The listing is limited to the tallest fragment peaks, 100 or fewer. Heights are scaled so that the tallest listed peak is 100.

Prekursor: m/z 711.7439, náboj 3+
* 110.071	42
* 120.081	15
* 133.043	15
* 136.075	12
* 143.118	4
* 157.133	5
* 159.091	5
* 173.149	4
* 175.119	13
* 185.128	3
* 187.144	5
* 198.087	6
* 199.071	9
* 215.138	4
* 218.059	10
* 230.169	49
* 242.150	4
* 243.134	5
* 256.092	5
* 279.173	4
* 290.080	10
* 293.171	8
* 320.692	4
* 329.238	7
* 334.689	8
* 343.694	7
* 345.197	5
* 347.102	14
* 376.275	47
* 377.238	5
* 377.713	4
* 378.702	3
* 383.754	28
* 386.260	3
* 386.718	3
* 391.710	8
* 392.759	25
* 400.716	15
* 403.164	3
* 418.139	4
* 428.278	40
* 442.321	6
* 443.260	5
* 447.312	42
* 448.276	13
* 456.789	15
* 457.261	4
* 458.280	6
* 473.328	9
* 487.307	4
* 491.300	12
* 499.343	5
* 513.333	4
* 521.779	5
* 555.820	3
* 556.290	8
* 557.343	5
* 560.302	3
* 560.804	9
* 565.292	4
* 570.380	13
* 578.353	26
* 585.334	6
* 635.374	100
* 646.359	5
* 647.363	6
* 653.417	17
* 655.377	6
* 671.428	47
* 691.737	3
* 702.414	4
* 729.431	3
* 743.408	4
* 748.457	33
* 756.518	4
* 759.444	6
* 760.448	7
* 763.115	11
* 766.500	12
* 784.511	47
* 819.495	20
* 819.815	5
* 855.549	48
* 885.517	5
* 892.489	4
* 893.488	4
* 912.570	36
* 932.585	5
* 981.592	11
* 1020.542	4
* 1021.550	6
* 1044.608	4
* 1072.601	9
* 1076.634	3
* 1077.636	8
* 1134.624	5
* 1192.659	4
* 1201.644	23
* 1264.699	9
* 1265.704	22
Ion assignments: 376.28 = y1+ +K[+229.1629], 447.31 = y2+ +A, 578.35 = y3+ +M, 635.37 = y4+ +G, 748.46 = y5+ +L, 819.50 = y6+ +A, 932.59 = y7+ +L, 329.24 = b1+ +[+229.1629]-V, 442.32 = b2+ +L, 499.34 = b3+ +G, 570.38 = b4+ +A, 671.43 = b5+ +T, 784.51 = b6+ +L, 855.55 = b7+ +A, 912.57 = b8+ +G, 1072.60 = b9+ +C[+57.0215], 1201.64 = b10+ +E, 458.28 = y7-NH3++, 653.42 = b5-H2O+, 766.50 = b6-H2O+, 756.52 = a6+, 1044.61 = a9+, 157.13 = LA-CO internal, 185.13 = LA internal, 187.14 = TL-CO internal, 215.14 = TL internal, 218.06 = GC[+57.0215] internal, 242.15 = LGA internal, 243.13 = EL internal, 290.08 = C[+57.0215]E internal, 347.10 = GC[+57.0215]E internal, 403.16 = C[+57.0215]EL internal, 418.14 = AGC[+57.0215]E internal, 133.04 = Imm-C(cam), 230.17 = cleaved tag
Peptide: [+229.1629]-VLGATLAGC[+57.0215]ELALGMAK[+229.1629]
Assignment confidence: almost certain, 99%
Other possibilities: n/a
Mods: a TMT 6/10/11-plex tag on the N-terminus, carbamidomethylation on C9 and a TMT 6/10/11-plex tag on K17
Molecular formula: C88[13C]8H167N21[15N]2O26S2
Precursor mass error: -0.2 ppm
Matched intensity: 56%
Bonds covered: 16 of 16
Neutral mass: 2132.210 Da

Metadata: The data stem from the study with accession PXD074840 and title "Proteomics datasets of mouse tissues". The biological source of the sample is Mus musculus. Sample details: strain: C57BL/6N; sex: male and female mixed in TMT set. Protein cleavage by trypsin. For these measurements the instrument was Orbitrap Exploris 240 and fragmentation was done by HCD.